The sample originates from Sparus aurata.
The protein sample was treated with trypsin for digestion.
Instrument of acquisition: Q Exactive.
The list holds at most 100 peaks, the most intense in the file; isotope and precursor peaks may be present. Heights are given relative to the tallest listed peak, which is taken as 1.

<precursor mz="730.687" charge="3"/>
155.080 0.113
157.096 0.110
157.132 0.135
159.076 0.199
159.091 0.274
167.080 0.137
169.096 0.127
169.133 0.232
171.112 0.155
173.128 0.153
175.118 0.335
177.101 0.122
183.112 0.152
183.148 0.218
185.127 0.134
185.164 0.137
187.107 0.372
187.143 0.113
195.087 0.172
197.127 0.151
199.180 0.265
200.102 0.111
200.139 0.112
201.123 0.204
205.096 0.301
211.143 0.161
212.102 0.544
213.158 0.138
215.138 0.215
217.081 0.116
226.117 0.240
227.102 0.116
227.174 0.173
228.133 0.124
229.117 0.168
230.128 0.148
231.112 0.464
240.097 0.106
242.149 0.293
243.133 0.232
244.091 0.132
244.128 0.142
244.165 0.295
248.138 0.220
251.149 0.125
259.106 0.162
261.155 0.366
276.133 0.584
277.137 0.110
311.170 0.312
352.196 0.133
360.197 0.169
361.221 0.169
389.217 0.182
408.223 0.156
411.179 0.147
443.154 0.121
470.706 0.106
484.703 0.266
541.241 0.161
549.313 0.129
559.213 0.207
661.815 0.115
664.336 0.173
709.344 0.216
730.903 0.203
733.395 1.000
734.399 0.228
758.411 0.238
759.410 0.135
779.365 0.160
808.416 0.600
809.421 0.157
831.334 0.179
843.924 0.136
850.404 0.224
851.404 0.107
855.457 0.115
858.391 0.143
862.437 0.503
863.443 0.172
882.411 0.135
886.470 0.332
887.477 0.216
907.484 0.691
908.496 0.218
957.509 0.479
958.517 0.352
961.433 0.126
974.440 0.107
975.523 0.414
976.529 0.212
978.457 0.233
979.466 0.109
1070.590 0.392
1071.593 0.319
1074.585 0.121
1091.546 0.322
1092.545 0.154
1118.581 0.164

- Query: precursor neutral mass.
  Mass (neutral) 2189.039 Da, computed as (m/z − 1.00728) × 3.

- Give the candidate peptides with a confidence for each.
    QFDNALC[Carbamidomethyl]HLLQADQQFNK, probability 0.98

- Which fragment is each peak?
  [(261.155, "y2"), (408.223, "y3"), (664.336, "y5"), (779.365, "y6"), (850.404, "y7"), (978.457, "y8"), (1091.546, "y9"), (276.133, "b2"), (244.128, "y2-NH3"), (961.433, "y8-NH3"), (259.106, "b2-NH3"), (559.213, "b5-NH3"), (831.334, "b7-H2O"), (484.703, "b8-H2O(2+)"), (541.241, "b9-H2O(2+)"), (661.815, "b11-H2O(2+)"), (248.138, "a2"), (411.179, "internal LC[Carbamidomethyl]H"), (277.137, "b2+i"), (851.404, "y7+i"), (979.466, "y8+i"), (1092.545, "y9+i")]
Likely co-fragmented peptide: TLHVEEVVPNVIEPSFGIGR, 3+, precursor 731.39. Ions: y1 175.118, b2 215.138, b3 352.196, y5 549.313, b6 709.344, y7 733.395, b7 808.416, y8 862.437, b8 907.484, y9 975.523, y10 1074.585, b10 1118.581